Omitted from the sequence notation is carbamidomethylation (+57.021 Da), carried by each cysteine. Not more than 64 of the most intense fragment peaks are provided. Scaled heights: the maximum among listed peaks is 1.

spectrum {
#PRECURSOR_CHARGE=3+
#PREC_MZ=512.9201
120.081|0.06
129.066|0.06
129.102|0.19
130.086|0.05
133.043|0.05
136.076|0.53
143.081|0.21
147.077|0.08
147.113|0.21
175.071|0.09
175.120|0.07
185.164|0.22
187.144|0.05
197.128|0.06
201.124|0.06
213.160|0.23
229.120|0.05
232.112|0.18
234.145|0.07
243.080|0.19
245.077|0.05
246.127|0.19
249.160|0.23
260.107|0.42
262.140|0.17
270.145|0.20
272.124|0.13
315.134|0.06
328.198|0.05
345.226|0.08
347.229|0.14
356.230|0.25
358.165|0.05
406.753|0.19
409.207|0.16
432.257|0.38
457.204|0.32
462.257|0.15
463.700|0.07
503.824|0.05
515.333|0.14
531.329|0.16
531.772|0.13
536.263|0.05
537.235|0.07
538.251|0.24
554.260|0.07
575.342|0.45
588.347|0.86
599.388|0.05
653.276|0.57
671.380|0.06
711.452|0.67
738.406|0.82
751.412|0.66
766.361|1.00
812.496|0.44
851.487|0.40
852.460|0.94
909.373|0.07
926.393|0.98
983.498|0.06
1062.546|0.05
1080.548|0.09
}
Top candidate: AAEANPMTYGVSGLR (high, 99%)
Share of listed intensity explained: 32%
Bonds covered: 11 of 14
From protein: V-type proton ATPase subunit S1 (LOC113505484, A0A7E5WTY8)
Residues: 205-219
Taxon: Trichoplusia ni
Residues whose order the peaks leave open: A4-N5, G13-L14
What each peak is:
- Y immonium, 136.076
- b2, 143.081
- y1, 175.120
- b3, 272.124
- y3-NH3, 328.198
- y3, 345.226
- y4, 432.257
- b5, 457.204
- y5, 531.329
- y10-H2O(2+), 531.772
- b6-NH3, 537.235
- b6, 554.260
- y6, 588.347
- y7, 751.412
- y8, 852.460
- y9, 983.498
- y10-H2O, 1062.546
- y10, 1080.548

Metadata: The study's record names Spodoptera frugiperda and Trichoplusia ni. Sample details: strain: High Five; material: cells; extract: tryptic peptides, high pH reversed-phase prefractionated; method: MaxQuant Andromeda peak list, HCD FTMS. The proteins had been digested by trypsin. The software merged each recognised isotope cluster into one peak at charge 1.